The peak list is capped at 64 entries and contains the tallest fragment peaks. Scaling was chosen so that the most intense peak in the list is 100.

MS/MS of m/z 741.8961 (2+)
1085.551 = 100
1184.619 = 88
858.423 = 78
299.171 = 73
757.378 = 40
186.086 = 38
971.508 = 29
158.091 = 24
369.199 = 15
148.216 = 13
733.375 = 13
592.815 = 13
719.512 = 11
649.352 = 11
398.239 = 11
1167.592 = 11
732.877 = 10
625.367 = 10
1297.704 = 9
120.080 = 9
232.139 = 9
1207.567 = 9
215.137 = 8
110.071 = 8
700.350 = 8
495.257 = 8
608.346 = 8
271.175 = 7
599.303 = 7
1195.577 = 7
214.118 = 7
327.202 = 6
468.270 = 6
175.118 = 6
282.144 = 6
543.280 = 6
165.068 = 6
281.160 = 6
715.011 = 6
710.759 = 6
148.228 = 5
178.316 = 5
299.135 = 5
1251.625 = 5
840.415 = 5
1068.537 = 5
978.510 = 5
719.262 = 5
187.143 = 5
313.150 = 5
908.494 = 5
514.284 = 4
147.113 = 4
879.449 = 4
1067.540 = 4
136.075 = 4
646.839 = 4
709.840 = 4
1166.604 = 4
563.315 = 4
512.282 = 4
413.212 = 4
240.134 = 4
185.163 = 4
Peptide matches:
- NAIVNLTGTMVHGR (99%)
Calculated monoisotopic mass: 1481.7773 Da; Intensity explained: 81%; Bonds covered: 12 of 13; Measured neutral mass: 1481.778 Da; Stretches of unproven order: N1-A2
Annotation: y1 (175.118) | y2 (232.139) | y3 (369.199) | y4 (468.270) | y5 (599.303) | y6 (700.350) | y7 (757.378) | y8 (858.423) | y9 (971.508) | y10 (1085.551) | y10++ (543.280) | y11 (1184.619) | y11++ (592.815) | y12 (1297.704) | y12++ (649.352) | b2 (186.086) | b3 (299.171) | b4 (398.239) | b5 (512.282) | b6 (625.367) | y8-H2O (840.415) | y10-H2O (1067.540) | y10-NH3 (1068.537) | y11-H2O (1166.604) | y11-NH3 (1167.592) | b3-H2O (281.160) | b3-NH3 (282.144) | b5-NH3 (495.257) | b6-NH3 (608.346) | a2 (158.091) | a3 (271.175) | precursor-NH3++ (733.375) | int(LT-CO) (187.143) | int(VN) (214.118) | int(LT) (215.137) | int(IVN) (327.202) | H immonium (110.071)

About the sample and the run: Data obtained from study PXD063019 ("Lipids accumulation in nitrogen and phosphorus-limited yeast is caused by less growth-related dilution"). Organisms in this study: Yarrowia lipolytica and Rhodotorula toruloides. Conditions of this sample: strain: IFO0880; material: cells; method: label-free data-dependent acquisition, Orbitrap Fusion Lumos. The proteins were cleaved with trypsin. The technique used to fragment the peptides was HCD.